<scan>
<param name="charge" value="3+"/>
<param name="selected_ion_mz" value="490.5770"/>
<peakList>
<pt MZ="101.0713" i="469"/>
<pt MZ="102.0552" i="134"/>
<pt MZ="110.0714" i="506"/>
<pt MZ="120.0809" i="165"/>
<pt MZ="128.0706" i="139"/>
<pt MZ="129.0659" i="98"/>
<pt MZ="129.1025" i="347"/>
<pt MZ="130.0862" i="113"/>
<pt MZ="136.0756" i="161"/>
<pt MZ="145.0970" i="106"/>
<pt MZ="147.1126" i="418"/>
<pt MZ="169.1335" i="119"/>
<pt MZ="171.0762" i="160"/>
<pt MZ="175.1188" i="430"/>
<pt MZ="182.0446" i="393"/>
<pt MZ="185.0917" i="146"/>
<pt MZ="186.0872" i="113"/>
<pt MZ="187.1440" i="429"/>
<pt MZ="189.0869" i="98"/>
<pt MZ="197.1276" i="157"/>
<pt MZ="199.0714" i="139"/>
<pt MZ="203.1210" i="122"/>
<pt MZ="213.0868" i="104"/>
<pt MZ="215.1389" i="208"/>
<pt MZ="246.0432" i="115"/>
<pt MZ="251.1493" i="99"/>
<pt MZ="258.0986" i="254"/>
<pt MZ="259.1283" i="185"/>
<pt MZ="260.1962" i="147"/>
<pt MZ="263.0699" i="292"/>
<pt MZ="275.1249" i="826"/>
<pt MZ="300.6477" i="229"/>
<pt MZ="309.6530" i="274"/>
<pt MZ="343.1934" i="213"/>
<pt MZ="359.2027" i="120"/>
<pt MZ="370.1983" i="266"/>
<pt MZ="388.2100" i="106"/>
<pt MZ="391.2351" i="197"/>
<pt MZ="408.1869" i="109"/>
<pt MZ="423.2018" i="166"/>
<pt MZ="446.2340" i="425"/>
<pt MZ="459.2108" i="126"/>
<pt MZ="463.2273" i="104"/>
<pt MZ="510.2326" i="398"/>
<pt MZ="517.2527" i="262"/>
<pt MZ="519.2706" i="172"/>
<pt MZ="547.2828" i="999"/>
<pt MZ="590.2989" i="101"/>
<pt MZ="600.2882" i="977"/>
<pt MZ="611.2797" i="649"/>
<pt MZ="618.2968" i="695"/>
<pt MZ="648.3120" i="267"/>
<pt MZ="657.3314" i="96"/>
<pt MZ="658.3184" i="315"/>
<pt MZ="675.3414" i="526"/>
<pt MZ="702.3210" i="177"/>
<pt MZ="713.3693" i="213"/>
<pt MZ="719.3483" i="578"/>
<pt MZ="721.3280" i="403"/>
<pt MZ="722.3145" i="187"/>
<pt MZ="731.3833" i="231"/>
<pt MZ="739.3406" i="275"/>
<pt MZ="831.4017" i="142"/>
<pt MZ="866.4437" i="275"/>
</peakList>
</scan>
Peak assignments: 175.1188 y1 +R, 423.2018 y3 +TM(+15.99), 510.2326 y4 +S, 611.2797 y5 +T, 739.3406 y6 +Q, 275.1249 b2 +HH, 388.2100 b3 +L, 517.2527 b4 +E, 259.1283 b4^2, 618.2968 b5 +T, 309.6530 b5^2, 731.3833 b6 +L, 648.3120 b11^2, 359.2027 y3-CH4SO, 446.2340 y4-CH4SO, 547.2828 y5-CH4SO, 675.3414 y6-CH4SO, 721.3280 y6-H2O, 722.3145 y6-NH3, 658.3184 y11-NH3^2, 370.1983 b3-H2O, 600.2882 b5-H2O, 300.6477 b5-H2O^2, 713.3693 b6-H2O, 171.0762 internal-TS-H2O, 187.1440 internal-TL-CO, 189.0869 internal-TS, 197.1276 internal-TL-H2O, 215.1389 internal-TL, 251.1493 internal-HL, 101.0713 immonium Q, 102.0552 immonium E, 110.0714 immonium H
Peptide call: HHLETLQTSTM(+15.99)R
Posterior probability: 99%
Modified residues: oxidation on M11 | Formula: C60H100N20O21S | Precursor mass error: -0.1 ppm | Share of listed intensity explained: 67% | Bonds covered: 9 of 11 | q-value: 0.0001 | Source protein: Amphiphysin isoform X1 (amph, A0A8M3AXC2) | Location: 150-161 | Order taken from the database: T10-M11

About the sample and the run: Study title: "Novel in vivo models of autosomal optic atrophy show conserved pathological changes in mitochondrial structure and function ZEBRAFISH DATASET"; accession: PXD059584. The biological source of the sample is Danio rerio. Cleaved with trypsin. What were the spectra measured on? Q Exactive. The software merged each recognised isotope cluster into one peak at charge 1.